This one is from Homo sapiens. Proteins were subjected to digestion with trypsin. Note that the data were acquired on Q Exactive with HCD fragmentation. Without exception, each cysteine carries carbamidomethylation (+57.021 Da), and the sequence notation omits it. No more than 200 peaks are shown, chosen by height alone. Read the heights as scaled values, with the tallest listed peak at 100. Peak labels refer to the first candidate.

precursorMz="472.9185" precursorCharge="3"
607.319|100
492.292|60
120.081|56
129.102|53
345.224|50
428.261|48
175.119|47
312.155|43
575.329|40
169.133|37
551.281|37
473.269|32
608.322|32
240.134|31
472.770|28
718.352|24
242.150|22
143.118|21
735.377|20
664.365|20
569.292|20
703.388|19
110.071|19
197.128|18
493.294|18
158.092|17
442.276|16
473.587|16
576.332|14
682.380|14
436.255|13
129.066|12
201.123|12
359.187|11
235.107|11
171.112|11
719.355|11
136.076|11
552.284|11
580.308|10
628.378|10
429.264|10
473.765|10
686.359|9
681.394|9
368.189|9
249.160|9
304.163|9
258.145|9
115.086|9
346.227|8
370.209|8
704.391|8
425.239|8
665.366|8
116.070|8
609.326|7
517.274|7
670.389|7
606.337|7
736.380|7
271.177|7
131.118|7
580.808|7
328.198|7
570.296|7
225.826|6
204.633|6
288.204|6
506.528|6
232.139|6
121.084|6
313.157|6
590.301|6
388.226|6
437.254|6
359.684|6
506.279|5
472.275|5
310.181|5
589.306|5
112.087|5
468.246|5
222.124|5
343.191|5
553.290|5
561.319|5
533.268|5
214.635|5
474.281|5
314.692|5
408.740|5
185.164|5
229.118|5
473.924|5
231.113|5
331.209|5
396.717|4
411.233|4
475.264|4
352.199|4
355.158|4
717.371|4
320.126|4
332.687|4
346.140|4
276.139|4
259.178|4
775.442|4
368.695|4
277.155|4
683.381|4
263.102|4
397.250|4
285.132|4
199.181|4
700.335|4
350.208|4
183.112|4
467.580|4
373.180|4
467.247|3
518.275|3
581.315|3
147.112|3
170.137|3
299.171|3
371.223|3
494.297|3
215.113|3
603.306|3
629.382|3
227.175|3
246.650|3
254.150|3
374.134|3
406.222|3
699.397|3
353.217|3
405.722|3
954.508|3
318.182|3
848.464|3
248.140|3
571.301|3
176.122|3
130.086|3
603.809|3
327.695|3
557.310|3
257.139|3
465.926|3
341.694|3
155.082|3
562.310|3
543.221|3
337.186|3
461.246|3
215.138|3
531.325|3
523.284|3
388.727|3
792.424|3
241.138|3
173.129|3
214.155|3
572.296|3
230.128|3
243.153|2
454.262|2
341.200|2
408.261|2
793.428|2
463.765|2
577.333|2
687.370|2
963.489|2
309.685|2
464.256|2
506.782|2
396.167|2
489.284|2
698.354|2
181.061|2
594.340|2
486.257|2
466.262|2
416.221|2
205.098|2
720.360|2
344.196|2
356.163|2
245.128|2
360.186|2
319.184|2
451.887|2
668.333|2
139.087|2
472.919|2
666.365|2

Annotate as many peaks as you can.
imm. R-NH3 (112.087) | imm. F (120.081) | imm. F 13C (121.084) | internal-GL-CO (143.118) | y1-NH3 (158.092) | internal-PV-CO (169.133) | internal-PV-CO 13C (170.137) | internal-GL (171.112) | y1 (175.119) | y1 13C (176.122) | internal-PV (197.128) | internal-DL-CO (201.123) | internal-FG (205.098) | internal-LQ-CO (214.155) | internal-DL (229.118) | internal-N(deam)F-CO (235.107) | b2-H2O (240.134) | b2-H2O 13C (241.138) | internal-LQ (242.150) | internal-LQ 13C (243.153) | y4++ (246.650) | b2 (258.145) | internal-N(deam)F (263.102) | y2-NH3 (271.177) | y2 (288.204) | y5++ (304.163) | internal-PVD (312.155) | internal-PVD 13C (313.157) | internal-FGL (318.182) | internal-N(deam)FG (320.126) | y3-NH3 (328.198) | b6-H2O++ (332.687) | b3-H2O (337.186) | b6++ (341.694) | y3 (345.224) | y3 13C (346.227) | y6++ (368.189) | b7-H2O++ (396.717) | b7++ (405.722) | b7++ 13C (406.222) | y7-NH3++ (416.221) | internal-PVDL (425.239) | b4-H2O (436.255) | b4-H2O 13C (437.254) | b4 (454.262) | precursor-NH3+++ (467.247) | precursor-NH3+++ 13C (467.580) | precursor+++ (472.919) | y4-H2O (474.281) | y4-NH3 (475.264) | y4 (492.292) | y4 13C (493.294) | y4 13C2 (494.297) | b5-H2O (551.281) | b5-H2O 13C (552.284) | b5-H2O 13C2 (553.290) | b5 (569.292) | b5 13C (570.296) | b5 13C2 (571.301) | y10++ (580.308) | y10++ 13C (580.808) | y10++ 13C2 (581.315) | y5 (607.319) | y5 13C (608.322) | y5 13C2 (609.326) | b6-H2O (664.365) | b6-H2O 13C (665.366) | b6-H2O 13C2 (666.365) | b6 (682.380) | b6 13C (683.381) | y6-NH3 (718.352) | y6-NH3 13C (719.355) | y6-NH3 13C2 (720.360) | y6 (735.377) | y6 13C (736.380) | b7-H2O (792.424) | b7-H2O 13C (793.428) | y7 (848.464) | y8 (963.489)

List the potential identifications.
1) EKPVDLQN(deam)FGLR, probability 99%

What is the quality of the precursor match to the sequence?
From the calculated m/z, 472.9209, an error of -5.1 ppm follows.